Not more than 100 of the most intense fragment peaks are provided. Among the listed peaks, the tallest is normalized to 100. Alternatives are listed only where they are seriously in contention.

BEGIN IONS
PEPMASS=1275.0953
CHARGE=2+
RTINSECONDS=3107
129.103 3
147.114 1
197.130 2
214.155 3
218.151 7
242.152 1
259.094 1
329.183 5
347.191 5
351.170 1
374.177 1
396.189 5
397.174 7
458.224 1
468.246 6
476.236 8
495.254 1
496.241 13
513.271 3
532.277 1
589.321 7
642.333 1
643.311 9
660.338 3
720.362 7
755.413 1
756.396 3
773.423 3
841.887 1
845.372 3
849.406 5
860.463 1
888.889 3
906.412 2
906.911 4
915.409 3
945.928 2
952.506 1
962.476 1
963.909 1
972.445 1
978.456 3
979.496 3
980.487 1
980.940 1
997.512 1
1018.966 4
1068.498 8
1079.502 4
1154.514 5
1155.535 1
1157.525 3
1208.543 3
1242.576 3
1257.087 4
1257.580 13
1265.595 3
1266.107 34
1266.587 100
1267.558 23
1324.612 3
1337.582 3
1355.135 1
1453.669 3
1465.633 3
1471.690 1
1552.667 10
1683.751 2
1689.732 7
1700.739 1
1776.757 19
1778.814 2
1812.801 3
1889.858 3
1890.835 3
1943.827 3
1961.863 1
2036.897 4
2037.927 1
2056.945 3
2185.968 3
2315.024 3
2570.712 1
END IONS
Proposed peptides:
1) QIGDVFISHSQEETQ(+0.98)EMLEEAK (confidence 99%)
Elemental formula: C108H169N27O42S; Intensity explained: 83%; Backbone bonds with an ion: 19 of 21; Protein: Prefoldin subunit 4 (PFDN4, Q9NQP4); Residues: 70-91; Residues the ladder does not order: Q1-I2, G3-D4
Fragment matches: 129.103 = y1-H2O, 147.114 = y1, 214.155 = a2, 218.151 = y2, 242.152 = b2, 259.094 = int. EE, 329.183 = y3-H2O, 347.191 = y3, 374.177 = int. EML, 396.189 = b4-H2O, 397.174 = b4-NH3, 458.224 = y4-H2O, 476.236 = y4, 495.254 = b5-H2O, 496.241 = b5-NH3, 513.271 = b5, 589.321 = y5, 642.333 = b6-H2O, 643.311 = b6-NH3, 660.338 = b6, 720.362 = y6, 755.413 = b7-H2O, 756.396 = b7-NH3, 773.423 = b7, 841.887 = b15-H2O^2, 845.372 = y14^2, 849.406 = y7, 860.463 = b8, 888.889 = y15^2, 906.412 = b16-H2O^2, 906.911 = b16-NH3^2, 915.409 = b16^2, 978.456 = y8, 979.496 = b9-H2O, 980.487 = b9-NH3, 980.940 = b17^2, 997.512 = b9, 1018.966 = y17^2, 1068.498 = y18^2, 1079.502 = y9, 1154.514 = y20^2, 1157.525 = b20-H2O^2, 1208.543 = y10, 1266.107 = prec-H2O^2, 1266.587 = prec-NH3^2, 1324.612 = b12-NH3, 1337.582 = y11, 1453.669 = b13-NH3, 1465.633 = y12, 1552.667 = y13, 1683.751 = b15-NH3, 1689.732 = y14, 1776.757 = y15, 1812.801 = b16-NH3, 1889.858 = y16, 1943.827 = b17-NH3, 2036.897 = y17, 2056.945 = b18-NH3, 2185.968 = b19-NH3, 2315.024 = b20-NH3

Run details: The biological source of the sample is Homo sapiens. Ions fragmented via HCD.